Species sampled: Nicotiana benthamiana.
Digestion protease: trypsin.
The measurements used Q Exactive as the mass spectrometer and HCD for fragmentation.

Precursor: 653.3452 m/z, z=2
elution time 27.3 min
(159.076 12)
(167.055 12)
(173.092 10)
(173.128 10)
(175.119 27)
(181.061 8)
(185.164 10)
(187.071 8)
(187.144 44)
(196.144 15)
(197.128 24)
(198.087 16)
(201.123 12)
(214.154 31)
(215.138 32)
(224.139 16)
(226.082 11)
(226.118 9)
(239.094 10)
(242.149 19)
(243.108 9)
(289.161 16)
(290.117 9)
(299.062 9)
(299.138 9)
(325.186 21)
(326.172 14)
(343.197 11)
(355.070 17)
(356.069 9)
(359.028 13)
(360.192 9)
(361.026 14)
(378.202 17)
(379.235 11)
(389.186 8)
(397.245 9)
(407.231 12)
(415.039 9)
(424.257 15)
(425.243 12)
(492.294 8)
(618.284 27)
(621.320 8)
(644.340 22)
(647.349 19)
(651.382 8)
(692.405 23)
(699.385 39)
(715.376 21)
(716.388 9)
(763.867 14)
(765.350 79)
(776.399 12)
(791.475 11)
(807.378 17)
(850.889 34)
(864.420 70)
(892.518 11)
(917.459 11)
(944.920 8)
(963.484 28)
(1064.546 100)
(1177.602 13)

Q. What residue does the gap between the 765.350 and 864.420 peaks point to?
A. The residue mass of valine (V) is 99.068, which matches the gap of 99.070.

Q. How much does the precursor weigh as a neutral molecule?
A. 1304.676 Da. Working: subtract the proton mass 1.00728 from the m/z, then multiply by 2.

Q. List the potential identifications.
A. QLTVVFAEENR (confidence 0.99)

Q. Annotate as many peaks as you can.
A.
| m/z | ion |
|---|---|
| 765.350 | y6 |
| 864.420 | y7 |
| 187.144 | internal LT-CO |
| 215.138 | internal LT |
| 214.154 | a2 |
| 963.484 | y8 |
| 618.284 | y5 |
| 175.119 | y1 |
| 197.128 | internal LT-H2O |
| 644.340 | precursor-H2O^2+ |
| 325.186 | b3-H2O |
| 242.149 | b2 |
| 224.139 | b2-H2O |
| 289.161 | y2 |
| 424.257 | b4-H2O |
| 326.172 | b3-NH3 |
| 201.123 | internal TV |
| 425.243 | b4-NH3 |
| 343.197 | b3 |
| 173.128 | internal TV-CO |